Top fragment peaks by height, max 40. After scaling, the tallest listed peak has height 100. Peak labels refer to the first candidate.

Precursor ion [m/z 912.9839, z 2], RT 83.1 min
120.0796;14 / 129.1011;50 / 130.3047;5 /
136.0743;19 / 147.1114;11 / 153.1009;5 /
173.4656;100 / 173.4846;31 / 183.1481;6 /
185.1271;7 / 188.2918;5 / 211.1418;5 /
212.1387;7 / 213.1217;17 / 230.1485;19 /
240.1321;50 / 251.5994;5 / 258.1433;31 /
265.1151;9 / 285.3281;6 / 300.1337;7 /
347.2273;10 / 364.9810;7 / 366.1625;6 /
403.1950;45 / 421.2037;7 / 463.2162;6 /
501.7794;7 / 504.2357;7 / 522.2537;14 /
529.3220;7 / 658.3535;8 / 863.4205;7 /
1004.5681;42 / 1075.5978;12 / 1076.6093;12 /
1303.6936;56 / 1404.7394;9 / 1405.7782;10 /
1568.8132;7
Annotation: y1 +K 147.1114, y3 +SI 347.2273, y9 1004.5681, y10 +A 1075.5978, y12 +PM 1303.6936, y13 +T 1404.7394, b2 +[Carbamidomethyl]-VT 258.1433, b3 +Y 421.2037, b4 +T 522.2537, b2-H2O 240.1321, b3-H2O 403.1950, b4-H2O 504.2357, a1 129.1011, a2 230.1485, internal-TY 265.1151, internal-PMA 300.1337, internal-TYT 366.1625, internal-TYTP 463.2162, internal-PGNYLI 658.3535, Y immonium 136.0743, y10 13C 1076.6093
Putative IDs: {"[Carbamidomethyl]-VTYTPMAPGNYLISIK": "40%"}

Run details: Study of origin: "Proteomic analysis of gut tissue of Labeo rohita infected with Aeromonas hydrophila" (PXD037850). This one is from Labeo rohita. Proteomic comparison of intestine tissue of Labeo rohita (rohu) infected with Aeromonas hydrophila versus PBS-injected controls, sampled 48 hours after challenge. Label-free discovery proteomics on four pooled samples per group, with targeted SRM validation. Recorded for this sample: material: intestine tissue; treatment: vehicle (PBS injection); time: 48 hours post infection. Digestion: trypsin. Mass spectrometer Orbitrap Fusion, fragmentation HCD.